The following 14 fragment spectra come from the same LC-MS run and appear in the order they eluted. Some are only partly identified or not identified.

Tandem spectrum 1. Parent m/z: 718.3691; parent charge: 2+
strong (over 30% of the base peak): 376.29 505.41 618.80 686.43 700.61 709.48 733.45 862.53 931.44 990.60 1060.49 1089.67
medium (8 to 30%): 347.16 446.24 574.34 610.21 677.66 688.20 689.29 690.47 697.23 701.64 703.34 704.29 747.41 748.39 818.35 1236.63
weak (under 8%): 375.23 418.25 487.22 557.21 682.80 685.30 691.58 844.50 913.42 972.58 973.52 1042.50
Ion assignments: 347.16 = b3 | 376.29 = y1 | 418.25 = a4 | 446.24 = b4 | 505.41 = y2 | 557.21 = b5-17 | 574.34 = b5 | 618.80 = y8^2 | 682.80 = y9^2 | 685.30 = b6-18 | 703.34 = b6 | 704.29 = b6 isotope | 709.48 = prec-18^2 | 733.45 = y4 | 818.35 = b7 | 844.50 = y5-18 | 862.53 = y5 | 913.42 = b8-18 | 931.44 = b8 | 972.58 = y6-18 | 990.60 = y6 | 1042.50 = b9-18 | 1060.49 = b9 | 1089.67 = y7 | 1236.63 = y8
Rank 1: AQM[Oxidation]VQEDLEK[TMT6plex]
Match confidence: 0.99
Intensity explained: 75%
Bonds covered: 9 of 9
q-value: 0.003

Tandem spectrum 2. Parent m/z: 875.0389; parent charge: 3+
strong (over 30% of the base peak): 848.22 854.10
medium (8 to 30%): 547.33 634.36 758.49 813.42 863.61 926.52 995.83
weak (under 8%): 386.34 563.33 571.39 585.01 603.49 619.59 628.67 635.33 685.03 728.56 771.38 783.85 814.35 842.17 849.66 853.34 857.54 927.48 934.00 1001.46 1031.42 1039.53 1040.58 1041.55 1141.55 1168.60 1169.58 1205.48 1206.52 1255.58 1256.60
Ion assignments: 386.34 = y9^2 | 547.33 = y7 | 563.33 = b3 | 603.49 = y13^2 | 634.36 = y8 | 635.33 = y8 isotope | 685.03 = y14^2 | 728.56 = y15^2 | 771.38 = y9 | 813.42 = b5 | 814.35 = b5 isotope | 926.52 = b6 | 927.48 = b6 isotope | 995.83 = b15^2 | 1001.46 = y11 | 1040.58 = b7 | 1041.55 = b7 isotope | 1168.60 = b8 | 1169.58 = b8 isotope | 1205.48 = y13 | 1206.52 = y13 isotope | 1255.58 = b9 | 1256.60 = b9 isotope
Rank 1: [TMT6plex]-SMDSYLNQSYGM[Oxidation]DN[Deamidated]HSGGGGGSR
Match confidence: 0.95
Intensity explained: 39%
Bonds covered: 11 of 22
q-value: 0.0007

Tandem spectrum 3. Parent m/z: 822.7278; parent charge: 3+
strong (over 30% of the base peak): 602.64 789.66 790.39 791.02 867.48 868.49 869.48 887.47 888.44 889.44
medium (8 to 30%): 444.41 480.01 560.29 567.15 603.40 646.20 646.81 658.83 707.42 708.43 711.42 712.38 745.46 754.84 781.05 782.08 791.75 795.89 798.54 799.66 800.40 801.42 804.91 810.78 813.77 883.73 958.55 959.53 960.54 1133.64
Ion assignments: 444.41 = y9^2 | 480.01 = y10^2 | 560.29 = b4 | 646.20 = b11^2 | 707.42 = b5 | 789.66 = b14^2 | 790.39 = y8 | 799.66 = y17^2 | 867.48 = b6 | 887.47 = y9 | 958.55 = y10
Rank 1: [TMT6plex]-ASTAFC[Carbamidomethyl]PPAASSEAPDGPSSTAR picked at isotope +2
Match confidence: 0.90
Intensity explained: 39%
Bonds covered: 7 of 22
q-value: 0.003

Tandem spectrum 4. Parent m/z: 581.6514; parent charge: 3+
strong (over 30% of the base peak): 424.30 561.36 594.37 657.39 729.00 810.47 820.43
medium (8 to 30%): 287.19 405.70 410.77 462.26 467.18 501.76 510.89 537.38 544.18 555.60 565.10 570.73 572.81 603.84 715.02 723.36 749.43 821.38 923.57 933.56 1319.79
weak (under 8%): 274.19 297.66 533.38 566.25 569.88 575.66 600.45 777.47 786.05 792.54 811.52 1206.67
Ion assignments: no ion series assigned
Rank 1: unidentified

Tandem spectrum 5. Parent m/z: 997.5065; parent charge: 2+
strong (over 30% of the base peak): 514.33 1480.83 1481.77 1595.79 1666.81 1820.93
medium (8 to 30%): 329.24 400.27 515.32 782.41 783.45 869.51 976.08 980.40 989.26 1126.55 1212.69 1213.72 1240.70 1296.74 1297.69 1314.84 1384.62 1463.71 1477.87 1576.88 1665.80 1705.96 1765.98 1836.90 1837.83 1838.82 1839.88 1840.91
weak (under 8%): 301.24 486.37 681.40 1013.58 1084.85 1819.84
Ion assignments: 301.24 = a1 | 329.24 = b1 | 400.27 = b2 | 486.37 = a3 | 514.33 = b3 | 681.40 = b5-17 | 1084.85 = b9 | 1213.72 = b10 | 1296.74 = b11-18 or y11 | 1297.69 = b11-17 | 1314.84 = b11 | 1463.71 = y13-17 | 1477.87 = b12 | 1480.83 = y13 | 1576.88 = b13 | 1665.80 = y15 | 1819.84 = b15
Rank 1: [TMT6plex]-VANPSGN[Deamidated]LTETYVQDR
Match confidence: 0.25
Could also be: [TMT6plex]-VANPSGNLTETYVQ[Deamidated]DR (confidence 0.20)
Localization is not certain.

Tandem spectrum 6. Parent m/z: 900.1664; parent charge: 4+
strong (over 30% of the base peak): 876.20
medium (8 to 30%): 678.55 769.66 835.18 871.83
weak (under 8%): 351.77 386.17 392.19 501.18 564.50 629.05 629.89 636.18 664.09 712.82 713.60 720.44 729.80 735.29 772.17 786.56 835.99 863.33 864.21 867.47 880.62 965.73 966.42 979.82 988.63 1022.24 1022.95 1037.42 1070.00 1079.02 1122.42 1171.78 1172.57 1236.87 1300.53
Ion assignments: 351.77 = b2^2 | 386.17 = b3-98^2 | 392.19 = y3 | 564.50 = b5^2 | 636.18 = y5 | 678.55 = b7^2 | 735.29 = y6 | 769.66 = b9-18^2 | 835.18 = b10^2 | 863.33 = y7 | 979.82 = b14-98^2 | 1022.24 = y18^2
Rank 1: [TMT6plex]-K[TMT6plex]DS[Phospho]EEEVSLLGSQDIEEGNHQVEDGC[Carbamidomethyl]R
Match confidence: 0.85
Could also be: [TMT6plex]-K[TMT6plex]DSEEEVS[Phospho]LLGSQDIEEGNHQVEDGC[Carbamidomethyl]R (confidence 0.10)
Localization is not certain.
Intensity explained: 22%
Bonds covered: 9 of 26
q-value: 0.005

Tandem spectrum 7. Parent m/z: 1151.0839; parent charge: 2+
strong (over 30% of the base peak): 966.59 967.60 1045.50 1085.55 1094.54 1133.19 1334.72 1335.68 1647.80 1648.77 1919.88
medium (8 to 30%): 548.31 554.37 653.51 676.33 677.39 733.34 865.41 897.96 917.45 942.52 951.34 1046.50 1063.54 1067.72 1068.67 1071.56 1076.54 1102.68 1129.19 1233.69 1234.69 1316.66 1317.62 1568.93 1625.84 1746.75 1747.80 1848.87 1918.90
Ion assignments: 548.31 = b4 | 554.37 = y5 | 653.51 = y6 | 676.33 = b5 | 677.39 = b5 isotope | 733.34 = b6 | 917.45 = b8 | 966.59 = y9 | 1045.50 = b9 | 1046.50 = b9 isotope | 1067.72 = y10 | 1233.69 = b11 | 1316.66 = b12-18 | 1317.62 = b12-17 | 1334.72 = b12 | 1647.80 = b15 | 1746.75 = b16 | 1918.90 = b18
Rank 1: [TMT6plex]-GSSSQGPSQTSTPTDVTAIHL picked at isotope +1
Match confidence: 0.90
Could also be: [TMT6plex]-GSSSQGPSQ[Deamidated]TSTPTDVTAIHL (confidence 0.05)
The 1 Da shift has two readings: isotope or deamidation.
Intensity explained: 38%
Bonds covered: 10 of 20
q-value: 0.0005

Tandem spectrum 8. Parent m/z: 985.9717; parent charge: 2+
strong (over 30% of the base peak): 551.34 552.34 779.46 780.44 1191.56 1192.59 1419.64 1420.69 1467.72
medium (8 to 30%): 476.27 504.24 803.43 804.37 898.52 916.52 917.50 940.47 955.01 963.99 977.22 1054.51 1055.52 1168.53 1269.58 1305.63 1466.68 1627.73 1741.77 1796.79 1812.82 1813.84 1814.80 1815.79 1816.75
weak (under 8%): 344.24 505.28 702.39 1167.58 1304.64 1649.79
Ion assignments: 344.24 = b1 | 476.27 = a2 | 504.24 = b2 | 505.28 = b2 isotope | 551.34 = y4 | 552.34 = y4 isotope | 702.39 = b4 | 779.46 = y6 | 803.43 = b5 | 898.52 = b6-18 | 916.52 = b6 | 1054.51 = y8 | 1167.58 = y9 | 1191.56 = b8 | 1304.64 = b9 | 1419.64 = b10 | 1466.68 = y12
Rank 1: [TMT6plex]-NC[Carbamidomethyl]PTTIC[Carbamidomethyl]DLDTQFR picked at isotope +1
Match confidence: 0.90
Could also be: [TMT6plex]-NC[Carbamidomethyl]PTTIC[Carbamidomethyl]DLDTQ[Deamidated]FR (confidence 0.10)
The 1 Da shift has two readings: isotope or deamidation.
Intensity explained: 42%
Bonds covered: 8 of 13
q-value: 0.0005

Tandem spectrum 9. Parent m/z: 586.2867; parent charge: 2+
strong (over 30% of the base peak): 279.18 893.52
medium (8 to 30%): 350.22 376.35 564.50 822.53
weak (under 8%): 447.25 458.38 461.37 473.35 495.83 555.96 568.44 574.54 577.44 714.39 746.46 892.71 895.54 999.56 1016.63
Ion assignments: 279.18 = y2 | 350.22 = y3 | 458.38 = b2 | 577.44 = prec-18^2 | 822.53 = b5 | 893.52 = b6
Rank 1: [TMT6plex]-EVC[Carbamidomethyl]GFAPY
Match confidence: 0.75

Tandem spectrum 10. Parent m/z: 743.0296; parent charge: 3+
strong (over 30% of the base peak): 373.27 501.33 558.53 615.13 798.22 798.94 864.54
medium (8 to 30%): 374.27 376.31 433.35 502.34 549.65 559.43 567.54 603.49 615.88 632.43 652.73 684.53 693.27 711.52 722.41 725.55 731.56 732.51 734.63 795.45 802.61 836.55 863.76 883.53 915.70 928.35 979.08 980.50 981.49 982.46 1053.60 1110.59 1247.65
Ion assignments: 373.27 = y3 | 374.27 = y3 isotope | 501.33 = y4 | 558.53 = b8-18^2 | 567.54 = b8^2 | 615.13 = b9-18^2 | 632.43 = y5 | 652.73 = b10^2 | 725.55 = y12-18^2 | 734.63 = y12^2 | 795.45 = y6 | 798.22 = b12^2 | 863.76 = b13^2 | 980.50 = y8
Rank 1: [TMT6plex]-EADVDC[Carbamidomethyl]LTLGQYMQPTR picked at isotope +1
Match confidence: 0.90
Intensity explained: 40%
Bonds covered: 8 of 16
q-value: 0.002

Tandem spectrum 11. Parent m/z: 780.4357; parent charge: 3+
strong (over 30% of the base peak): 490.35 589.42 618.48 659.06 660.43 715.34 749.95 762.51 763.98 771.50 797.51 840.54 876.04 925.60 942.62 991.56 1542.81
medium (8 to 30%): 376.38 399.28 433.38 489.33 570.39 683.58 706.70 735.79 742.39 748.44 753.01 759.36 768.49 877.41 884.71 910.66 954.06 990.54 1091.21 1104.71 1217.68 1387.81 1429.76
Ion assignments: 376.38 = y1 | 399.28 = y6^2 | 433.38 = y2 | 490.35 = y3 | 589.42 = y4 | 659.06 = b9^2 | 660.43 = y5 | 706.70 = b10-18^2 or b10-17^2 | 715.34 = b10^2 | 742.39 = b4-18 | 797.51 = y6 | 840.54 = b12^2 | 876.04 = b13^2 | 910.66 = y7 | 925.60 = b14^2 | 954.06 = b15^2 | 991.56 = b6 or y16^2 | 1217.68 = b8 | 1429.76 = b10 | 1542.81 = b11
Rank 1: K[TMT6plex]WDTC[Carbamidomethyl]APEVILHAVGGK[TMT6plex]
Match confidence: 0.75
Could also be: [TMT6plex]-KWDTC[Carbamidomethyl]APEVILHAVGGK[TMT6plex] (confidence 0.25)
Localization is not certain.

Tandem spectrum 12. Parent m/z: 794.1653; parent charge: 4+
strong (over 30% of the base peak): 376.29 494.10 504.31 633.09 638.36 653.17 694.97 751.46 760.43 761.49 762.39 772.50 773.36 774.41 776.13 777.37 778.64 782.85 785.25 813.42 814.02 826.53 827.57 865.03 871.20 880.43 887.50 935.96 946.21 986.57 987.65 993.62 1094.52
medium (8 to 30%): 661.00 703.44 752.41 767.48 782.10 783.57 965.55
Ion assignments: 376.29 = y1 | 504.31 = y2 | 703.44 = b5 | 774.41 = b6 or b13^2 | 813.42 = y13^2 | 871.20 = y14^2 | 887.50 = b7 | 935.96 = y15^2 | 986.57 = y6 or b8 | 993.62 = b18^2
Rank 1: [TMT6plex]-SN[Deamidated]GTIALVDDSEDPGANVSNIQLQQK[TMT6plex] picked at isotope +1
Match confidence: 0.40

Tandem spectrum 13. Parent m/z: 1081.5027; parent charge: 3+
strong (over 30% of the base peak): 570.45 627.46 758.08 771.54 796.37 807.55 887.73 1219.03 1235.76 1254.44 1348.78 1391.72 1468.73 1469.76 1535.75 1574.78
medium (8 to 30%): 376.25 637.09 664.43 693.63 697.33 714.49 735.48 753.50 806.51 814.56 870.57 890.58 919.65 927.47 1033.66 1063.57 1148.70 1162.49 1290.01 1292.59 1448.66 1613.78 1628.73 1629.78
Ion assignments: 376.25 = y1 | 637.09 = b8^2 | 664.43 = y3 | 693.63 = b9^2 | 735.48 = y4 | 758.08 = b10^2 | 806.51 = y5 | 807.55 = b11^2 | 870.57 = a5 | 887.73 = b12^2 | 919.65 = y6 | 1219.03 = b17^2 | 1254.44 = b18^2 | 1290.01 = b19^2 | 1468.73 = y10 | 1469.76 = y10 isotope | 1613.78 = b11 | 1628.73 = y11 | 1629.78 = y11 isotope
Rank 1: [TMT6plex]-IC[Carbamidomethyl]EHEMNEIEVC[Carbamidomethyl]PEC[Carbamidomethyl]YLAAC[Carbamidomethyl]QK[TMT6plex] picked at isotope +1
Match confidence: 0.70
Could also be: [TMT6plex]-IC[Carbamidomethyl]EHEMN[Deamidated]EIEVC[Carbamidomethyl]PEC[Carbamidomethyl]YLAAC[Carbamidomethyl]QK[TMT6plex] (confidence 0.20)
The 1 Da shift has two readings: isotope or deamidation.

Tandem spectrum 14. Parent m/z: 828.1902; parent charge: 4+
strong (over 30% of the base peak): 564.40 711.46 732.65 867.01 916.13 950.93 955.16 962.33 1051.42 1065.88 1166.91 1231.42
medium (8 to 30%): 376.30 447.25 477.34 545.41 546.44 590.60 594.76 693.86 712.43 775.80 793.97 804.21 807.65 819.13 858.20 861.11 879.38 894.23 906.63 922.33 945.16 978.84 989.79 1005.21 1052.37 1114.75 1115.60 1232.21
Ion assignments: 376.30 = y1 | 477.34 = y2 | 545.41 = b3 | 564.40 = y3 | 590.60 = y8^2 | 711.46 = y4 | 712.43 = y4 isotope | 732.65 = y15^3 | 793.97 = b10^2 | 867.01 = b19^3 | 894.23 = b12^2 | 916.13 = b20^3 | 922.33 = y20^3 | 945.16 = b21^3 | 950.93 = b13^2 | 978.84 = b22^3 | 989.79 = y22^3 | 1065.88 = b15^2 | 1114.75 = b8 | 1115.60 = b8 isotope | 1166.91 = b17^2 | 1231.42 = b18^2
Rank 1: [TMT6plex]-LSDLLEVDK[TMT6plex]DEALTESDEHFSTK[TMT6plex] picked at isotope +1
Match confidence: 0.99
Intensity explained: 67%
Bonds covered: 13 of 22
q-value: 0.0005

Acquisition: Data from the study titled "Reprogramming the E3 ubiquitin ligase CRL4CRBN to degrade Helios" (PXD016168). Species of origin: Homo sapiens. Recorded for this sample: run type: fraction series; strain: Jurkat; material: cells; health: T-cell acute lymphoblastic leukemia cell line; time: 4 hours; tmt channels: vehicle (DMSO) x3, ALV1 1 µM, ALV2 1 µM; fraction: 9. Digest: trypsin. The measurements used Orbitrap Fusion Lumos as the mass spectrometer and CID for fragmentation. Expect fragment mass errors of up to 0.5 m/z.